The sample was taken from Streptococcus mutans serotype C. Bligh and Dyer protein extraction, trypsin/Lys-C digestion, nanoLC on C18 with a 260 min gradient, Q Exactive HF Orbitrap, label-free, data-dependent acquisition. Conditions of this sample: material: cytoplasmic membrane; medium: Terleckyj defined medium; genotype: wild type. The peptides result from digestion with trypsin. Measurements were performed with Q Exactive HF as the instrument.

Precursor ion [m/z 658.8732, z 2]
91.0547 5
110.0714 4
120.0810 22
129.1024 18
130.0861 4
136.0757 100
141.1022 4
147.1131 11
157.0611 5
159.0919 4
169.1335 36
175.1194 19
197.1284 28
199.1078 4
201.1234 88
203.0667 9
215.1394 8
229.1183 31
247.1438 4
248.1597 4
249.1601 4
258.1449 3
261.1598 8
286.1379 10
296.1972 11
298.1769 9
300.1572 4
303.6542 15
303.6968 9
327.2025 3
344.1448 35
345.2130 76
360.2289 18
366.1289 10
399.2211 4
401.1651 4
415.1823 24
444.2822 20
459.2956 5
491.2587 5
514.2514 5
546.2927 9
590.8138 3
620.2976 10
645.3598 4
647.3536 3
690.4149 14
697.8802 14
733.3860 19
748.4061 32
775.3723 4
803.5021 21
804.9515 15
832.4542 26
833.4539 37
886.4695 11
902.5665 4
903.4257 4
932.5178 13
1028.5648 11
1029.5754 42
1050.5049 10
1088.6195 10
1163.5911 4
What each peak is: 147.1131 y1 +K | 248.1597 y2 +T | 345.2130 y3 +P | 444.2822 y4 +V | 690.4149 y6 +FV | 803.5021 y7 +L | 902.5665 y8 +V | 229.1183 b2 +DI | 344.1448 b3 +D | 415.1823 b4 +A | 514.2514 b5 +V | 129.1024 y1-H2O | 130.0861 y1-NH3 | 327.2025 y3-H2O | 201.1234 a2 | 286.1379 internal DAV | 296.1972 internal VVP | 298.1769 internal VPT | 300.1572 internal IDA | 360.2289 internal VLF | 399.2211 internal IDAV | 459.2956 internal VLFV | 120.0810 immonium F
Likeliest peptide: DIDAVLFVVPTK
Estimated confidence: 90%
Mods: none | Molecular formula: C62H101N13O18 | Mass error: -5.2 ppm | From protein: Glycerol-3-phosphate dehydrogenase [NAD(P)+] (gpsA, Q93D83) | Position in protein: 73-84 | Protein's organism: Streptococcus mutans | Precursor neutral mass: 1315.732 Da